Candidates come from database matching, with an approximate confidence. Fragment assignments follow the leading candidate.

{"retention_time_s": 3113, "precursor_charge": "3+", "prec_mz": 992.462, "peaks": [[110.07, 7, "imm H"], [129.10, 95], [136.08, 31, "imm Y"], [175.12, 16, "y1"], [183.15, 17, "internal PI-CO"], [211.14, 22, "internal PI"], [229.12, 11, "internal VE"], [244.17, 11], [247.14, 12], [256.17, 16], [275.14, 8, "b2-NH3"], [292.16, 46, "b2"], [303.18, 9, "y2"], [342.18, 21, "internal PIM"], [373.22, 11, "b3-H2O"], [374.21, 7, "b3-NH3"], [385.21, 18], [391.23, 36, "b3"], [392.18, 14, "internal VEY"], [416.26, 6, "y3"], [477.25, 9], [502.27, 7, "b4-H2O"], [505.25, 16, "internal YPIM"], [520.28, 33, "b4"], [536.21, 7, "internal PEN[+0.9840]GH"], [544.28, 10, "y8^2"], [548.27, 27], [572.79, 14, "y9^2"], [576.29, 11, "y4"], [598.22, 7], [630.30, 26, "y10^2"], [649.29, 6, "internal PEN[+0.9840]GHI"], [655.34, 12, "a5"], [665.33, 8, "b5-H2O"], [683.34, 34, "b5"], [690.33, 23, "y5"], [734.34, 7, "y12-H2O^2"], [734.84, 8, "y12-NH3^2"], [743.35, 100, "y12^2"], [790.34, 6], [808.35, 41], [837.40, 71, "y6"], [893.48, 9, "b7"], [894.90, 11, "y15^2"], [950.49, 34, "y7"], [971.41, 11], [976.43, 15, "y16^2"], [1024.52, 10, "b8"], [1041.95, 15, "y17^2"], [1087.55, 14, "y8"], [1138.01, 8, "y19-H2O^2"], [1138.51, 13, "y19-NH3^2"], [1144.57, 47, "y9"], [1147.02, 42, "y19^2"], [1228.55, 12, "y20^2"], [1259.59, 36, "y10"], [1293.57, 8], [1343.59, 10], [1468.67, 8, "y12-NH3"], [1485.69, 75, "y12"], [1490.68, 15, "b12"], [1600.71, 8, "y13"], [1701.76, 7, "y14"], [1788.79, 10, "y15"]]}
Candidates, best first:
1. YKVEYPIMYSTDPEN[+0.9840]GHIFNC[+57.0215]IQR: 99%
Modifications: deamidation on N15 and carbamidomethylation on C21
Intensity explained: 79%
Protein: Glutathione S-transferase 3, mitochondrial (MGST3, O14880)
Measured neutral mass: 2974.364 Da
Order not shown by the fragments: Y1-K2, P6-I7, P13-E14

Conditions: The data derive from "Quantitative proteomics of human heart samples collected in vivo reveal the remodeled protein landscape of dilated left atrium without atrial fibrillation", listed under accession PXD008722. In terms of species, the sample is from Homo sapiens. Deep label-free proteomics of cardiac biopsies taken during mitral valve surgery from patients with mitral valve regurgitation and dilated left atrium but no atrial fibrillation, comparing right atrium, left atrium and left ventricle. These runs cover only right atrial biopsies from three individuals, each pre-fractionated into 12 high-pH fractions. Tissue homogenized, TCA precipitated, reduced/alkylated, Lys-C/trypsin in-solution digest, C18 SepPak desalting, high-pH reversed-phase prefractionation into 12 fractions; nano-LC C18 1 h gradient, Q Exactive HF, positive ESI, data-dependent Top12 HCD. Experimental condition: material: right atrium biopsy; clinical group: mitral valve regurgitation; fraction: 12. Cleaved with trypsin. Fragmentation used: HCD.